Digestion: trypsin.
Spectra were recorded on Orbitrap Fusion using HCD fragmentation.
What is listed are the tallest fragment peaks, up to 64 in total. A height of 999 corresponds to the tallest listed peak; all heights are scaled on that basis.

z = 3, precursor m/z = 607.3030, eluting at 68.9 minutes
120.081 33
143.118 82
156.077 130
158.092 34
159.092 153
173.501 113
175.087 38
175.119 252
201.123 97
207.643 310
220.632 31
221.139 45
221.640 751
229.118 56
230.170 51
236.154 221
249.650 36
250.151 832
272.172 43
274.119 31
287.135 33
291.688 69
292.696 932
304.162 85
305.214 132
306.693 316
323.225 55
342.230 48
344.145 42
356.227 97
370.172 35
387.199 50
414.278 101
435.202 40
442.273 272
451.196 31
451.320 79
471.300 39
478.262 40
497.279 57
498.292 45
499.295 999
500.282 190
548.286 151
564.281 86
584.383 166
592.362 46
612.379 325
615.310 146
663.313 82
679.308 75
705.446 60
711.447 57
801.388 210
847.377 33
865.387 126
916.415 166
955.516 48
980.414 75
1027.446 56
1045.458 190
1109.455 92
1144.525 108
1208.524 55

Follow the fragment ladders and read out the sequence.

Neutral mass 1818.887 Da (precursor m/z 607.3030, 3+).

y-ion ladder, read starting at the C-terminus, from H2O plus a proton (19.018):
y1 175.119: +156.101 = R
y2 304.162: +129.043 = E
y3 451.196: +147.034 = M(+15.99)
y4 564.281: +113.085 = L/I
y5 679.308: +115.027 = D
y6 865.387: +186.079 = W
y7 980.414: +115.027 = D
y8 1109.455: +129.041 = E
y9 1208.524: +99.069 = V
MH+ - last y ion: 611.37 = residues not identified by this step

b series, reading in from the N-terminus, initial value a proton (1.007):
b1 442.273: +441.266 = H with the terminal +304.21
b2 499.295: +57.022 = G
b3 612.379: +113.084 = L/I
b4 711.447: +99.068 = V
b6 955.516: +244.069 = a mass that would fit D + E, or M(+15.99) + P

The sequence assigned to this spectrum is (tmtpro)-HGIVEDWDLM(ox)ER, and its computed mass is 1818.890 Da. Note that the steps do not separate L from I.

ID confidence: 0.95
Annotation:
ion	m/z
b2	499.295
b2++	250.151
b1++	221.640
b3	612.379
b3++	306.693
b1	442.273
y1	175.119
y6-CH4SO	801.388
y4-CH4SO	500.282
y8-CH4SO	1045.458
y7-CH4SO	916.415
a3	584.383
imm W	159.092
y5-CH4SO	615.310
cleaved tag	305.214
y6	865.387
y9-CH4SO	1144.525
a1	414.278
b4++	356.227
int. VE-CO	201.123
y8	1109.455
y4	564.281
y2	304.162
y5	679.308
y7	980.414
b4	711.447
int. VE	229.118
y9	1208.524
y3-CH4SO	387.199
b6	955.516
int. VED	344.145
b6++	478.262
a2	471.300
y1-NH3	158.092
y2-NH3	287.135
y6-H2O	847.377
y3	451.196